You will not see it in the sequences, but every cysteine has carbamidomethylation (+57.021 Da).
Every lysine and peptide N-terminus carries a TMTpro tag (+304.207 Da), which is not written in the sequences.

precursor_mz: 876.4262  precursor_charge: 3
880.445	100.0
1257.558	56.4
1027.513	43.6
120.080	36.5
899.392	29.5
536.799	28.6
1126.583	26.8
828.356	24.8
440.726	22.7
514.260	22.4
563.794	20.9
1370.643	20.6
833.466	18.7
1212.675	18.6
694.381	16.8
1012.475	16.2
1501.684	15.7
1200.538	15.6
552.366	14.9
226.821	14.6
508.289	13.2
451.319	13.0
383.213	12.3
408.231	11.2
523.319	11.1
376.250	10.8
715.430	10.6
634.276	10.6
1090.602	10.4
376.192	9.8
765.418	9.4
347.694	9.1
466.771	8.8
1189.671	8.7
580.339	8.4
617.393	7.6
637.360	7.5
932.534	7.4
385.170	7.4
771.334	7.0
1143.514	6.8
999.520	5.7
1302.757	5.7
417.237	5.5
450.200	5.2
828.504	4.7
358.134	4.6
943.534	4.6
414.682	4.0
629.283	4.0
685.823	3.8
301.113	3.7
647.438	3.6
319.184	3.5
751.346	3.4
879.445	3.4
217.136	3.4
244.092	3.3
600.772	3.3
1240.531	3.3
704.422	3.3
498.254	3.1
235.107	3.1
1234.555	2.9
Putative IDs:
1. AFGGGADFVMLGGMLAGHEESGGR [99%]
Calculated monoisotopic mass: 2626.2593 Da
Intensity explained: 61%
Backbone bonds with an ion: 19 of 23
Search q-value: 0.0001
Stretches of unproven order: S21-R24
Fragment ions: 120.080 immonium F; 244.092 GAD internal; 301.113 GGAD internal; 376.192 y_4; 376.250 b_1; 414.682 y_8^2; 450.200 y_9^2; 523.319 b_2; 580.339 b_3; 600.772 y_12^2; 629.283 y_13^2; 634.276 y_6; 637.360 b_4; 685.823 y_14^2; 694.381 b_5; 751.346 y_15^2; 765.418 b_6; 771.334 y_7; 828.356 y_8; 880.445 b_7; 899.392 y_9; 999.520 a_8; 1012.475 y_10; 1027.513 b_8; 1126.583 b_9; 1143.514 y_11; 1200.538 y_12; 1240.531 y_13-17; 1257.558 y_13; 1370.643 y_14; 1501.684 y_15
Another precursor seems to contribute: LAQSEVTGVLLPTADLYTK/3 at m/z 876.51, with 451.319 y_1; 552.366 y_2; 617.393 b_3; 704.422 b_4; 715.430 y_3; 833.466 b_5; 932.534 b_6; 943.534 y_5; 1090.602 b_8; 1189.671 b_9; 1212.675 y_8; 1302.757 b_10

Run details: Enzymatic digestion was performed using trypsin. Which instrument? Orbitrap Fusion Lumos.